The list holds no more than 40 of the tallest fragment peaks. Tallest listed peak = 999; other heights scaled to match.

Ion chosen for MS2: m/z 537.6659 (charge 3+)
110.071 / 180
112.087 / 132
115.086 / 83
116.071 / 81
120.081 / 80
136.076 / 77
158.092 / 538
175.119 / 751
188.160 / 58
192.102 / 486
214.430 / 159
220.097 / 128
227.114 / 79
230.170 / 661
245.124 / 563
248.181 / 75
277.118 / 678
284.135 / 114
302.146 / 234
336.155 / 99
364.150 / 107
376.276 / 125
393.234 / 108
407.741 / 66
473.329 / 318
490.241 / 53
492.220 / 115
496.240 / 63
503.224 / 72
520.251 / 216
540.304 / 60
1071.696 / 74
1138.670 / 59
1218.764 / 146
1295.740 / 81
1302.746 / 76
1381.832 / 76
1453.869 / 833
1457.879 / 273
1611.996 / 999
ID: (+229.16)-YFSGPK(+229.16)PK(+229.16)
Estimated confidence: highly likely, 90%
Mods: a TMT 6/10/11-plex tag on the N-terminus, a TMT 6/10/11-plex tag on K6 and a TMT 6/10/11-plex tag on K8
Calculated monoisotopic mass: 1609.9800 Da
Precursor error: -2.6 ppm
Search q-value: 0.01
Organism: Homo sapiens
Order not shown by the fragments: S3-K6
Annotation:
Imm-F 120.081
Imm-Y 136.076
tag ion 230.170
y1 376.276
b1 393.234
y2 473.329
b2 540.304
y6 1071.696
b6 1138.670
y7 1218.764

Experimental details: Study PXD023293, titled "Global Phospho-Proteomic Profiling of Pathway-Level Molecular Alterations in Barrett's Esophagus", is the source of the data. The sample under study is from Homo sapiens. Recorded for this sample: material: esophageal biopsy; multiplexed: Barrett's esophagus, paired adjacent normal and non-Barrett's control biopsies. The protease used was trypsin. Instrument | Q Exactive HF-X. Fragment m/z values are singly charged equivalents where a charge could be assigned, and as recorded otherwise.